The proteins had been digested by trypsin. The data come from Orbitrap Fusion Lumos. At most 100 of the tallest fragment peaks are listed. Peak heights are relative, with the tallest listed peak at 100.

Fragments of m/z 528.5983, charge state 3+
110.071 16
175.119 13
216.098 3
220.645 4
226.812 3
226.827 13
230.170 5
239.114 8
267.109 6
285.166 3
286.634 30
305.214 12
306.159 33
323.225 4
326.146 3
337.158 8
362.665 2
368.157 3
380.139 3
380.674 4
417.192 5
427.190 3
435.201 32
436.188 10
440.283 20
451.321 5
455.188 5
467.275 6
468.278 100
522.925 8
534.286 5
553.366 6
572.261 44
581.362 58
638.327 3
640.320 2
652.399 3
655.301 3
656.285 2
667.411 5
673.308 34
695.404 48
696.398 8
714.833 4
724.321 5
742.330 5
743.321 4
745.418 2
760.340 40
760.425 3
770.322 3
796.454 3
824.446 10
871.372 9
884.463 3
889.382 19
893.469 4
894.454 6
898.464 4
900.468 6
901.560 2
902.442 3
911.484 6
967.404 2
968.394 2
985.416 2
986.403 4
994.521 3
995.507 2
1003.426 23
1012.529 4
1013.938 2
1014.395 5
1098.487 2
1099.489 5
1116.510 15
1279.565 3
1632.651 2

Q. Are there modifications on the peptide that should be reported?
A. Yes. Present: a TMTpro tag on the N-terminus.

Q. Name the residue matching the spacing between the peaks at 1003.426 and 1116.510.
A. The distance between the peaks is 113.084, which fits the residue mass of leucine or isoleucine (L/I), 113.084.

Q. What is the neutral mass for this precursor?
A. 1582.773 Da [(m/z − 1.00728) × 3].

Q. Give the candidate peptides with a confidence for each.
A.
* [TMTpro]-YLNESTHEMR, 99%

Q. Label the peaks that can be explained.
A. 175.119: y1, 306.159: y2, 435.201: y3, 572.261: y4, 286.634: y4^2, 673.308: y5, 337.158: y5^2, 760.340: y6, 380.674: y6^2, 889.382: y7, 1003.426: y8, 1116.510: y9, 468.278: b1, 581.362: b2, 695.404: b3, 824.446: b4, 911.484: b5, 1012.529: b6, 417.192: y3-H2O, 655.301: y5-H2O, 656.285: y5-NH3, 742.330: y6-H2O, 743.321: y6-NH3, 871.372: y7-H2O, 436.188: y7-H2O^2, 985.416: y8-H2O, 986.403: y8-NH3, 1099.489: y9-NH3, 893.469: b5-H2O, 894.454: b5-NH3, 994.521: b6-H2O, 995.507: b6-NH3, 440.283: a1, 553.366: a2, 667.411: a3, 796.454: a4, 522.925: prec-NH3^3, 239.114: int(TH), 267.109: int(HE), 326.146: int(STH), 368.157: int(THE), 455.188: int(ESTH), 110.071: imm H, 305.214: intact tag

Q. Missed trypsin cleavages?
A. It has none.

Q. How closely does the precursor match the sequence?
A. The error is -0.2 ppm relative to the theoretical m/z of 528.5984.

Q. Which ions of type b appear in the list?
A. b1, b2, b3, b4, b5 and b6.